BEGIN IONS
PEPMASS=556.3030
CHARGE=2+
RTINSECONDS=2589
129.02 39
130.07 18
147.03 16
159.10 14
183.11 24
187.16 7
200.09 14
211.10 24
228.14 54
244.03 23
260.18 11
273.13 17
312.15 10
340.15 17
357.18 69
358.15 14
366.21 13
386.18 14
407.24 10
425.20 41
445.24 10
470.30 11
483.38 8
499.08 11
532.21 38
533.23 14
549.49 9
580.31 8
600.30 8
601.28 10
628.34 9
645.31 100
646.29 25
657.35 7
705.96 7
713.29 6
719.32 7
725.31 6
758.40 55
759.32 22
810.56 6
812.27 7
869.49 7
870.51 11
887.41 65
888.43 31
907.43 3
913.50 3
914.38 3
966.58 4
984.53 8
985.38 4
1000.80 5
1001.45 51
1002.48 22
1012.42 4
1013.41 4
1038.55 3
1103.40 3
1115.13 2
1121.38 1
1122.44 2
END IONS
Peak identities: 147.03 = y1 +K, 244.03 = y2 +P, 357.18 = y3 +L, 600.30 = y5 +DK, 183.11 = b2 +(pyro)-QA, 425.20 = b4 +LE, 483.38 = b9++, 129.02 = y1-H2O, 340.15 = y3-NH3, 407.24 = b4-H2O, 358.15 = y3 isotope
Candidate: (pyro)-QALESDKLPK
ID confidence: secure
Mods: cyclisation to pyroglutamate on the N-terminus | Formula: C49H82N12O17 | Monoisotopic mass: 1110.5921 Da | Mass error: -0.6 ppm | Observed mass: 1110.591 Da

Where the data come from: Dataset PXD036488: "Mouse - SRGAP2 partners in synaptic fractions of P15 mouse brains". The sample derives from Mus musculus. Sample details: strain: Swiss; material: brain synaptic membrane fraction; time: postnatal day 15; extract: co-immunoprecipitation, on-bead tryptic digest. Protease for the digest: trypsin. MS/MS on Orbitrap Fusion, fragmentation by HCD. MS2 resolution: low (0.5 m/z tolerance).